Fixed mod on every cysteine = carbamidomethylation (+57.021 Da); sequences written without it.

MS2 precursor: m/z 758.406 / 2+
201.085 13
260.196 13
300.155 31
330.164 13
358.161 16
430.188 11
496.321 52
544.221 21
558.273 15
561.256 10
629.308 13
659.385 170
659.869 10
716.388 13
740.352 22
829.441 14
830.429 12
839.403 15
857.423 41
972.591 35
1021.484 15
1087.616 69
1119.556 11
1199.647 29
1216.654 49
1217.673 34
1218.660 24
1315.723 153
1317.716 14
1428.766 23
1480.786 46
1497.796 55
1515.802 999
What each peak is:
parent	1515.802
y5	659.385
y10	1315.723
y8	1087.616
y4	496.321
y9	1216.654
b7	857.423
y7	972.591
b3	300.155
b6-H2O	740.352
b5	544.221
EVE internal	358.161
VEDK[hydroxyisobutyryl] internal	558.273
b7-H2O	839.403
b2	201.085
y2	260.196
b9	1119.556
Sequence: AEVEDK[hydroxyisobutyryl]VYVHLK
Posterior probability: 90%
Modifications: hydroxyisobutyrylation on K6
Elemental formula: C69H110N16O22
Monoisotopic mass: 1514.7981 Da
Share of listed intensity explained: 84%
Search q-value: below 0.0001
From protein: Ceruloplasmin (Cp, Q61147)
Residues: 99-110
Observed mass: 1514.797 Da
Residues the ladder does not order: A1-E2, K6-V7, L11-K12

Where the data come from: Sample: Mus musculus. Recorded for this sample: material: kidney. Proteolysis was carried out with trypsin. Acquired on timsTOF Pro. These are deconvoluted peaks, so an ion of higher charge, the precursor included, can appear at its 1+ m/z.